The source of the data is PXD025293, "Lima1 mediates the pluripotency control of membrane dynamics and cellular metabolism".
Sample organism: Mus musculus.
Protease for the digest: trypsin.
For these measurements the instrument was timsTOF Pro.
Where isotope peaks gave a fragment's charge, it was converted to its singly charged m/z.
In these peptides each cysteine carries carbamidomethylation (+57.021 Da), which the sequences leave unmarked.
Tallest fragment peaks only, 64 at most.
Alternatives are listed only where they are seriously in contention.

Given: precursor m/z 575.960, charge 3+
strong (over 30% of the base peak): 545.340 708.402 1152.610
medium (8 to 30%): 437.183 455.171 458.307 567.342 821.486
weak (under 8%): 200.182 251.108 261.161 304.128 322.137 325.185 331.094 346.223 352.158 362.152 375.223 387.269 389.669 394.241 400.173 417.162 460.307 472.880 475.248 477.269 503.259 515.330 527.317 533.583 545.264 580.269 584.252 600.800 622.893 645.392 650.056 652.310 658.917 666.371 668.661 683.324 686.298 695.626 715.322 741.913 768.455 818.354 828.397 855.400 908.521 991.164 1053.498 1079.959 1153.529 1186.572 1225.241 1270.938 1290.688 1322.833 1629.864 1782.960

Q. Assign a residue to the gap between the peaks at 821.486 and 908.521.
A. The difference is 87.035, which corresponds to serine (S), residue mass 87.032.

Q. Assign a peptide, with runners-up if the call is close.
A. {"LYCFFSSLYSALVR": "secure, 99%"}

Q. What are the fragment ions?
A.
- y5, 545.340
- y6, 708.402
- y4, 458.307
- internal-CFF, 455.171
- y7, 821.486
- b3, 437.183
- b4, 584.252
- internal-FSS-H2O, 304.128
- y8, 908.521
- y3, 387.269
- internal-FSS, 322.137
- b6, 818.354